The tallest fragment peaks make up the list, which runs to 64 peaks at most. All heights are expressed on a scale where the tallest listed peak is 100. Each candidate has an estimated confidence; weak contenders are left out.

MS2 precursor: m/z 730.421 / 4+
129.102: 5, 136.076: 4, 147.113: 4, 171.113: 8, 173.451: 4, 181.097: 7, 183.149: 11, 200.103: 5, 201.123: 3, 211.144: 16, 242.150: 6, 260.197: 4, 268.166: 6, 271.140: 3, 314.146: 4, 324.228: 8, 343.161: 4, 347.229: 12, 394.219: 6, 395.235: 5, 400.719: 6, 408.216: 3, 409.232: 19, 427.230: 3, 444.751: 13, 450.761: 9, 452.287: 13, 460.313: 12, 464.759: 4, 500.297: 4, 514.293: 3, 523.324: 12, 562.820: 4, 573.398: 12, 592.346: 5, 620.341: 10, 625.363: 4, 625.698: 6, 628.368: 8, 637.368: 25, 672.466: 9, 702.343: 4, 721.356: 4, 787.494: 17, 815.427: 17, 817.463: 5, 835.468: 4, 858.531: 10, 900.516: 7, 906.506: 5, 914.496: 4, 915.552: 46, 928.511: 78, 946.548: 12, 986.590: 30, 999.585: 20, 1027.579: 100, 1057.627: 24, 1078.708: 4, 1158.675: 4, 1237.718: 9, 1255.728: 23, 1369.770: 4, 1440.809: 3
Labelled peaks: 147.113: y1; 260.197: y2; 347.229: y3; 460.313: y4; 573.398: y5; 672.466: y6; 787.494: y7; 858.531: y8; 915.552: y9; 986.590: y10; 1057.627: y11; 1158.675: y12; 1255.728: y13; 628.368: y13++; 1369.770: y14; 1440.809: y15; 946.548: y19++; 702.343: b6; 815.427: b7; 408.216: b7++; 928.511: b8; 464.759: b8++; 1027.579: b9; 514.293: b9++; 562.820: b10++; 1237.718: b11; 129.102: y1-H2O; 343.161: b6-NH3++; 900.516: a8; 999.585: a9; 183.149: PL-CO internal; 200.103: QA internal; 201.123: LS internal; 211.144: PL internal; 242.150: LQ internal; 271.140: AAGA internal; 314.146: QAN internal; 324.228: PLL internal; 427.230: LQAN internal; 452.287: PLLQ internal; 523.324: PLLQA internal; 637.368: PLLQAN internal
Putative peptide: STEIRDLLVPLLQANPTAAGADVILSLK
Assignment confidence: near certain
Mods: none; Molecular formula: C130H224N34O41; Monoisotopic mass: 2917.6488 Da; Share of listed intensity explained: 81%; Cleavages seen: 21 of 27; From protein: Pyruvate-ferredoxin/flavodoxin oxidoreductase (por, A0AA86AQI5); Position in protein: 930-957; Protein's organism: Sulfurospirillum multivorans; Observed mass: 2917.655 Da; Order not shown by the fragments: S1-D6, L12-Q13

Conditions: Species listed for the study: Sulfurospirillum multivorans and Sulfurospirillum cavolei NBRC 109482. Recorded for this sample: material: cells; extract: crude extract, short SDS gel cleanup. Enzymatic digestion was performed using trypsin. Mass spectrometer: Orbitrap Fusion. Fragmentation method: HCD.